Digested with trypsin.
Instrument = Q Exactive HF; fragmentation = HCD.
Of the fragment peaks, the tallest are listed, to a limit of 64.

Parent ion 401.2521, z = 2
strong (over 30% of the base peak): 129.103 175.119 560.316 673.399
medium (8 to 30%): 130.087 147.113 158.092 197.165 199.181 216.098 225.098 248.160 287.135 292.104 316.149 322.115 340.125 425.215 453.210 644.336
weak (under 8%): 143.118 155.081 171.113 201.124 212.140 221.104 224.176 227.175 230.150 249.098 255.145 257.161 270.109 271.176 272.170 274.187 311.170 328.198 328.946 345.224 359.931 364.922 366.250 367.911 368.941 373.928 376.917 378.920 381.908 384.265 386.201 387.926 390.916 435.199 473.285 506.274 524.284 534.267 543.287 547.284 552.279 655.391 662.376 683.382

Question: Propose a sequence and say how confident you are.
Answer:
1. KISQAVR - 99%

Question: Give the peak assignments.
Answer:
mz,ion
158.09,y1-NH3+
175.12,y1+
224.18,b2-H2O+
257.16,y2-NH3+
274.19,y2+
287.14,internal SQA
328.20,y3-NH3+
345.22,y3+
386.20,internal SQAV
473.29,y4+
543.29,y5-NH3+
560.32,y5+
655.39,y6-H2O+
673.40,y6+
Probable co-eluting peptide: HSDLVTK, charge 2, m/z 400.22; its peaks: y1+ 147.11, b2+ 225.10, y2+ 248.16, b3+ 340.13, b4+ 453.21, b5+ 552.28, y6+ 662.38